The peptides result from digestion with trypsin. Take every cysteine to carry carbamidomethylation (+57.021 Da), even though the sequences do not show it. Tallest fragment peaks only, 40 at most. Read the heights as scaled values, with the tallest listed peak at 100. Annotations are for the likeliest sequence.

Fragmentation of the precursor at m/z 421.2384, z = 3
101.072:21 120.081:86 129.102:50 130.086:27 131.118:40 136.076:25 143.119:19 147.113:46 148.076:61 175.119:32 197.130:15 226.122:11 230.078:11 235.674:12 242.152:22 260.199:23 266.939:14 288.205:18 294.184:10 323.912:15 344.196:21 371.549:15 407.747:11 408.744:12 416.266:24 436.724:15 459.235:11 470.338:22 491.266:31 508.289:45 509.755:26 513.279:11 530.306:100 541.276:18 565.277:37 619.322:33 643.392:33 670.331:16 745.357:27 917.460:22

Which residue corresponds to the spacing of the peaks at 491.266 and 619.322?
Difference 128.056, in line with glutamine (Q) (residue mass 128.059).

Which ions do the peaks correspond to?
y1+ +R = 175.12, y2+ +L = 288.21, y3+ +Q = 416.27, y4+ +N = 530.31, y5+ +L = 643.39, b4+ = 344.20, b5+ +F = 491.27, b6+ +Q = 619.32, y4-NH3+ = 513.28, immonium Q = 101.07, immonium F = 120.08

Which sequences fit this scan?
KGTGFQLNQLR
Estimated probability: 99%